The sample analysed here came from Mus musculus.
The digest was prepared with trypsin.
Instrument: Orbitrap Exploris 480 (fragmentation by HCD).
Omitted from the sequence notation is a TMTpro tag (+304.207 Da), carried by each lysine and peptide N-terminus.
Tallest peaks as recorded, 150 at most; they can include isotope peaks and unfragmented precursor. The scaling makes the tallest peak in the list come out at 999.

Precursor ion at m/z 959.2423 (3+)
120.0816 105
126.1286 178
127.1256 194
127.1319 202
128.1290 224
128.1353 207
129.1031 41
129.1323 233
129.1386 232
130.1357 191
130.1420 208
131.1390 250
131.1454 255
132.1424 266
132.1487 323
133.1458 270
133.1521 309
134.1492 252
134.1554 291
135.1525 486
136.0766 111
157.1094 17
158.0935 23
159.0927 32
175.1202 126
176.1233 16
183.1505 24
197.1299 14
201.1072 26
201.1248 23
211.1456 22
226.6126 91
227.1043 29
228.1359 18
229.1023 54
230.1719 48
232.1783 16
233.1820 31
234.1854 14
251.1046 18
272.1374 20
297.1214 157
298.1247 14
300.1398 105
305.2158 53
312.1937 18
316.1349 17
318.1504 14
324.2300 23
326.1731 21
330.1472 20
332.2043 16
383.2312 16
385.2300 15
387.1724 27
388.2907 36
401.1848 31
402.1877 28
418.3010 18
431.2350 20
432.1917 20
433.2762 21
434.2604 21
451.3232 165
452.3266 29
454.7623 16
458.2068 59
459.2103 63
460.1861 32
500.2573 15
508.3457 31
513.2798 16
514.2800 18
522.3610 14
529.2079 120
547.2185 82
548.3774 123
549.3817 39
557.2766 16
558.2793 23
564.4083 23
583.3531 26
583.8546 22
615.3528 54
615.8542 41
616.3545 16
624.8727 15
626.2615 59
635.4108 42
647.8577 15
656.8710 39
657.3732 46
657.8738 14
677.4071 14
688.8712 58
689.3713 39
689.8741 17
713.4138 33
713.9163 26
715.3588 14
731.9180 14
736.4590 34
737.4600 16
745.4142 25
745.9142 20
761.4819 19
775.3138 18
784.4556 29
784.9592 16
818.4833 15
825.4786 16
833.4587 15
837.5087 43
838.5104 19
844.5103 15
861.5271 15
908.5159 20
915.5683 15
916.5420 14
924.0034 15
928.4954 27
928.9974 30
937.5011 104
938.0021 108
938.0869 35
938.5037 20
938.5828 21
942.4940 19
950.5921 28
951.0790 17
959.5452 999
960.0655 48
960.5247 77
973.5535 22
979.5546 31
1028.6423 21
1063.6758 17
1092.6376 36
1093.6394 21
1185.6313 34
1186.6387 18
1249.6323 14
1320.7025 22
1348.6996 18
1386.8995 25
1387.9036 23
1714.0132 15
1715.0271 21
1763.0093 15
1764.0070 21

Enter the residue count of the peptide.
20 residues.

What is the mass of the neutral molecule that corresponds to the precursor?
Neutral mass: 2874.705 Da; formula: (m/z − 1.00728) × 3.

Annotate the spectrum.
451.32 = y1+; 548.38 = y2+; 635.41 = y3+; 736.46 = y4+; 837.51 = y5+; 950.59 = y6+; 1063.68 = y7+; 1386.90 = y10+; 434.26 = b1+; 761.48 = b4+; 908.52 = b5+; 979.55 = b6+; 1092.64 = b7+; 615.35 = b8++; 688.87 = b9++; 745.41 = b10++; 1028.64 = b7-CH4SO+; 324.23 = int. IPL; 305.22 = intact tag; 126.13 = reporter; 127.13 = reporter; 127.13 = reporter; 128.13 = reporter; 128.14 = reporter; 129.13 = reporter; 129.14 = reporter; 130.14 = reporter; 130.14 = reporter; 131.14 = reporter; 131.15 = reporter; 132.14 = reporter; 132.15 = reporter; 133.15 = reporter; 133.15 = reporter; 134.15 = reporter; 134.16 = reporter; 135.15 = reporter; 452.33 = y1+ 13C; 549.38 = y2+ 13C; 615.85 = b8++ 13C; 616.35 = b8++ 13C2; 689.37 = b9++ 13C; 689.87 = b9++ 13C2; 737.46 = y4+ 13C; 745.91 = b10++ 13C; 838.51 = y5+ 13C; 1093.64 = b7+ 13C; 1387.90 = y10+ 13C

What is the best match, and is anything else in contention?
ELTLM(ox)ALHM(ox)IPLILLTTSPK
Probability correct: 99%
Could also be: none in contention

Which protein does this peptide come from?
NADH-ubiquinone oxidoreductase chain 4 (Mtnd4, P03911), residues 433 to 452; it is shared, with other genes numbering 1.

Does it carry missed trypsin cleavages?
Zero missed sites.